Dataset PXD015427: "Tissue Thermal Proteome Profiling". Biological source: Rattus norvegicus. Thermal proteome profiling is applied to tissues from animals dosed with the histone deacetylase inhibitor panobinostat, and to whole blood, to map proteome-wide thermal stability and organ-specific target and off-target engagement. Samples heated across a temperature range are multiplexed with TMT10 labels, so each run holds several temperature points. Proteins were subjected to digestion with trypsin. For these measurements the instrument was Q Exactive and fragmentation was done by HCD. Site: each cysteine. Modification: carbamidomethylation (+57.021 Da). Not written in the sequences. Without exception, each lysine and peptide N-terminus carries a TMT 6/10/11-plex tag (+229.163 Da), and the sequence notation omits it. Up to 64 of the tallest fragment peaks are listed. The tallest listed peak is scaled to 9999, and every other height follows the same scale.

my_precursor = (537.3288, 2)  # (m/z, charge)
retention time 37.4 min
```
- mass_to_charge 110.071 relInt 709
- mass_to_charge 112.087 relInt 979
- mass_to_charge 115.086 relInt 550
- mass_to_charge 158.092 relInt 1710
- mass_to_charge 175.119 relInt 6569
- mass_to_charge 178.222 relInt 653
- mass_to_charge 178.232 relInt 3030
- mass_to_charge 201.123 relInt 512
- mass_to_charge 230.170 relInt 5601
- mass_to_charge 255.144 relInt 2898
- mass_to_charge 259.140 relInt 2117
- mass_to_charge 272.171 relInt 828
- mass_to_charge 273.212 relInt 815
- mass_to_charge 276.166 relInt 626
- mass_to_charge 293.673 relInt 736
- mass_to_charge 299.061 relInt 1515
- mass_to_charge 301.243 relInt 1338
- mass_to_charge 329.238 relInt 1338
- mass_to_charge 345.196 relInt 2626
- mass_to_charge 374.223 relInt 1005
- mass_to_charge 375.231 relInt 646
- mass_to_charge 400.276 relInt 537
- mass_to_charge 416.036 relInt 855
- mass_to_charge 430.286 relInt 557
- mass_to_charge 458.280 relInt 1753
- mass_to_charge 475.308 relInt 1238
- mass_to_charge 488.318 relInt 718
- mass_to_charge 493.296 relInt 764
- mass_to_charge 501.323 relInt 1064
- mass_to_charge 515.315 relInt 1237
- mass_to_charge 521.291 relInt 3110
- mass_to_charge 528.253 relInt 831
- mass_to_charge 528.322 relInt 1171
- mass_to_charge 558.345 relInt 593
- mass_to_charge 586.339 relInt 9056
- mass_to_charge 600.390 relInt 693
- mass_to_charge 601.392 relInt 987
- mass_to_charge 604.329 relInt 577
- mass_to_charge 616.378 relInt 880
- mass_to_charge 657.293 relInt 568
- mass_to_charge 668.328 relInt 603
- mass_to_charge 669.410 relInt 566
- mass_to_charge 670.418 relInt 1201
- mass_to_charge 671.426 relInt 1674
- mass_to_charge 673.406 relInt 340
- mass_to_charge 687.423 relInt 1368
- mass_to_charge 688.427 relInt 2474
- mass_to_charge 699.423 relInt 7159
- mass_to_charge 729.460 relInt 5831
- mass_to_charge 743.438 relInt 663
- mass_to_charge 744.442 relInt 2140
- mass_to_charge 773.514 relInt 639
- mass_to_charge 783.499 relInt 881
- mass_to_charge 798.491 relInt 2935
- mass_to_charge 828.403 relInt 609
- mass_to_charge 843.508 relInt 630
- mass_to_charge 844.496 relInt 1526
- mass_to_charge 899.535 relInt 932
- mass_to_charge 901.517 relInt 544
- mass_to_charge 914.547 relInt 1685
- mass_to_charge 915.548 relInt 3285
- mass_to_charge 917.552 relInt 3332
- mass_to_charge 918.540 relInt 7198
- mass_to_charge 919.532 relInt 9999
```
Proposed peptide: DLQLVTR 0.99
PTMs: only the fixed ones | Theoretical neutral mass: 1072.6443 Da | Error: -1.2 ppm | Cleavages seen: 6 of 6 | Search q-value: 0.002 | Protein match: tRNA pseudouridine(55) synthase (Pus10, A0A0G2K0U8) | Residues: 390-396 | Residues the ladder does not order: none
Peaks accounted for:
ion	m/z
b(3)	586.339
b(4)	699.423
y(1)	175.119
y(6)	729.460
tag ion	230.170
b(5)	798.491
b(1)	345.196
y(2)-NH3	259.140
b(2)	458.280
y(1)-NH3	158.092
a(4)	671.426
precursor-H2O++	528.322
Imm-R-NH3	112.087
b(6)	899.535
y(5)	616.378
y(4)	488.318
y(3)	375.231
y(2)	276.166
a(3)	558.345
a(2)	430.286
Probably mixed in: VATVSLPR, charge 2, m/z 536.34; its peaks: y(2) 272.171, b(2) 400.276, b(3) 501.323, b(4) 600.390, b(5) 687.423, y(7) 743.438